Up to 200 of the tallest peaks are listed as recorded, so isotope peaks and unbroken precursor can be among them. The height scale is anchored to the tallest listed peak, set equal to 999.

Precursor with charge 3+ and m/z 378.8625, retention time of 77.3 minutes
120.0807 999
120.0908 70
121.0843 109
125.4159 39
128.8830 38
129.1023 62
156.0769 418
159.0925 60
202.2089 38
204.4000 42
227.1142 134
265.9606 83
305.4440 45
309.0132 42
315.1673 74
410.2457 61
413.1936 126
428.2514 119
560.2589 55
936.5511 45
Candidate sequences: {"KGELFFWAH": "99%"}
Mods: none; Elemental formula: C57H75N13O12; Calculated monoisotopic mass: 1133.5658 Da; Intensity explained: 79%; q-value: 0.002; Order taken from the database: K1-E3
Peak identities:
m/z 156.0769: y1
m/z 227.1142: y2
m/z 413.1936: y3
m/z 560.2589: y4
m/z 315.1673: b3
m/z 428.2514: b4
m/z 120.0807: F immonium
m/z 159.0925: W immonium
m/z 121.0843: F immonium iso1

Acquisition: Digest: trypsin. Run on Q Exactive HF.